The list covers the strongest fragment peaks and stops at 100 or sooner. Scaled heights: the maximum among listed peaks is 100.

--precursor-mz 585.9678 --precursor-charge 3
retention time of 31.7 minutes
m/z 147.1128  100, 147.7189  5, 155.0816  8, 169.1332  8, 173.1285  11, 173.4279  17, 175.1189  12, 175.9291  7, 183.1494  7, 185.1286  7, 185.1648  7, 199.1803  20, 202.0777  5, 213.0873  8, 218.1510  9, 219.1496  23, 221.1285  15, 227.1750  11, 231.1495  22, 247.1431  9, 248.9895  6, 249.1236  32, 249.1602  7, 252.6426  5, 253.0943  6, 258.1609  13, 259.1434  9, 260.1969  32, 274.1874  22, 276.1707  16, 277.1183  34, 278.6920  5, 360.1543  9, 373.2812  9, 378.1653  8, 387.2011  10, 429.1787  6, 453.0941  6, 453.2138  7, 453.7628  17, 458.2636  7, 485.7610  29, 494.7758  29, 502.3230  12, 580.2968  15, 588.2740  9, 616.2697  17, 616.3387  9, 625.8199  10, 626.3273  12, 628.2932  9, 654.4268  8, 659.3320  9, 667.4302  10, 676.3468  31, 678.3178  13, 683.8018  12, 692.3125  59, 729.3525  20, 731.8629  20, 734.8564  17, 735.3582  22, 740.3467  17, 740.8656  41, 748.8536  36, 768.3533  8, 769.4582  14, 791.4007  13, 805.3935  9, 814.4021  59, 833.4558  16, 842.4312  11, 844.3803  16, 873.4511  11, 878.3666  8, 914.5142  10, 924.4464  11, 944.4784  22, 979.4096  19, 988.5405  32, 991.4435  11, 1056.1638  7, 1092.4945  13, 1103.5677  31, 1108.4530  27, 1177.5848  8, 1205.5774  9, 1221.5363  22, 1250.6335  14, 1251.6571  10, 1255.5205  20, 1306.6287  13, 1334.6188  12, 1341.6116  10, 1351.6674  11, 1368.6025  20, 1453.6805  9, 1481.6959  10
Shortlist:
#1 KFETFDGASRDELIK | very high, 99%
Mods: none; Elemental formula: C78H122N20O26; Calculated mass: 1754.8839 Da; Mass error: -1.3 ppm; Matched intensity: 49%; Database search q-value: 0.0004; Organism: Beta vulgaris; Stretches of unproven order: G7-D11
Labelled peaks: y(1) at 147.11, LI-CO internal at 199.18, TF-CO internal at 221.13, LI internal at 227.18, TF internal at 249.12, b(2)-H2O at 258.16, b(2)-NH3 at 259.14, y(2) at 260.20, b(2) at 276.17, FE internal at 277.12, FET-H2O internal at 360.15, y(3) at 373.28, FET internal at 378.17, b(3)-H2O at 387.20, y(9)(2+) at 494.78, y(4) at 502.32, p-NH3(3+) at 580.30, y(11)(2+) at 625.82, y(11)(2+) iso1 at 626.33, y(12)(2+) at 676.35, b(12)-NH3(2+) at 683.80, b(12)(2+) at 692.31, y(13)-H2O(2+) at 731.86, b(13)-NH3(2+) at 740.35, y(13)(2+) at 740.87, b(13)(2+) at 748.85, b(6) at 768.35, b(14)(2+) at 805.39, y(14)(2+) at 814.40, y(9) at 988.54, y(10) at 1103.57, y(11) at 1250.63

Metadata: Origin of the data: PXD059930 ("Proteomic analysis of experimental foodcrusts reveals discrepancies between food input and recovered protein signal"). Protein cleavage by trypsin. Acquisition: HCD on Orbitrap Fusion.